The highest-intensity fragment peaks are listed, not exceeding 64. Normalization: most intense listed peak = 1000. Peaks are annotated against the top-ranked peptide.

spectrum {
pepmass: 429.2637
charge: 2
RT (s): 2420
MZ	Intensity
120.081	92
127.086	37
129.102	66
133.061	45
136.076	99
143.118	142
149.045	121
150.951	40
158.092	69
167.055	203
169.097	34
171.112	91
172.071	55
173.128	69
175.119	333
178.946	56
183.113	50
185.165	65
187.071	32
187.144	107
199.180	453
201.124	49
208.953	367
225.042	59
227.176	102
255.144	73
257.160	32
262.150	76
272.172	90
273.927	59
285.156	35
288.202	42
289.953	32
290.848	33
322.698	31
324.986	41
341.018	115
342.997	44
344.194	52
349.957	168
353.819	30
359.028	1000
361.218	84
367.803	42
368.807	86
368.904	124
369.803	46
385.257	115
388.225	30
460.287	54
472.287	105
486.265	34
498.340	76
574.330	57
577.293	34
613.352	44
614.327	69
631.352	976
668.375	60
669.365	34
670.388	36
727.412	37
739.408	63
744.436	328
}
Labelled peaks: y1 175.119, y3 361.218, y4 460.287, y5 574.330, y6 631.352, y7 744.436, b2 227.176, y1-NH3 158.092, y2-NH3 257.160, y3-NH3 344.194, y6-NH3 614.327, y7-NH3 727.412, a2 199.180, int. LGN 285.156
Best candidate: ILGNVSVR
Posterior probability: 99%
Other candidates: none
Chemical formula: C37H68N12O11 | Calculated monoisotopic mass: 856.5131 Da | Error: -0.2 ppm | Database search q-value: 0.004 | Species: Salpingoeca rosetta | Precursor neutral mass: 856.513 Da

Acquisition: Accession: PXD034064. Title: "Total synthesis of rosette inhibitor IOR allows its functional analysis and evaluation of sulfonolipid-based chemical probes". Digestion of the proteins employed trypsin.